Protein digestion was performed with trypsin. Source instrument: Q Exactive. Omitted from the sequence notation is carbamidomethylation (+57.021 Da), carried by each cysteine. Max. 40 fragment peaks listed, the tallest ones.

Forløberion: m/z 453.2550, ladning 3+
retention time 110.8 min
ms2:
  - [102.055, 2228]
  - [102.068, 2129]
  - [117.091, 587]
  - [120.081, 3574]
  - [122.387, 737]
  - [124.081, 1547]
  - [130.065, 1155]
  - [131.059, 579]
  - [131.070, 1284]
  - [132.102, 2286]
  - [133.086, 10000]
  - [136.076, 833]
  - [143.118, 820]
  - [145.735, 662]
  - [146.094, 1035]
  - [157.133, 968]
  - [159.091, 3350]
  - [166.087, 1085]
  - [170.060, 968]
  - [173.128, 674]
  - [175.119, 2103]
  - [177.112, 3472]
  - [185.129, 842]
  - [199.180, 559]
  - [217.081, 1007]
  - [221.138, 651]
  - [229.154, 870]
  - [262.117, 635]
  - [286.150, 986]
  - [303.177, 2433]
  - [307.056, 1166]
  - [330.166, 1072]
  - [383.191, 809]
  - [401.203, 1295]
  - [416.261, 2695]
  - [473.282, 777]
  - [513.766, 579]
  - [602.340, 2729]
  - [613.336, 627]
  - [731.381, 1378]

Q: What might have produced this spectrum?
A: LASELLEWIQR (99%)

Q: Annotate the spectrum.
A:
- imm W, 159.091
- y4, 602.340
- y3, 416.261
- y2, 303.177
- imm E, 102.055
- y1, 175.119
- y5, 731.381
- b4, 401.203
- int(SEL), 330.166
- y2-NH3, 286.150
- a2, 157.133
- b2, 185.129
- b4-H2O, 383.191

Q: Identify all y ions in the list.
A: y1, y2, y3, y4 and y5.

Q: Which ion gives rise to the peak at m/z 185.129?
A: Assignment for m/z 185.129: b2, i.e. the first 2 residues (LA), charge 1+.

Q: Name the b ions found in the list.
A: b2 and b4.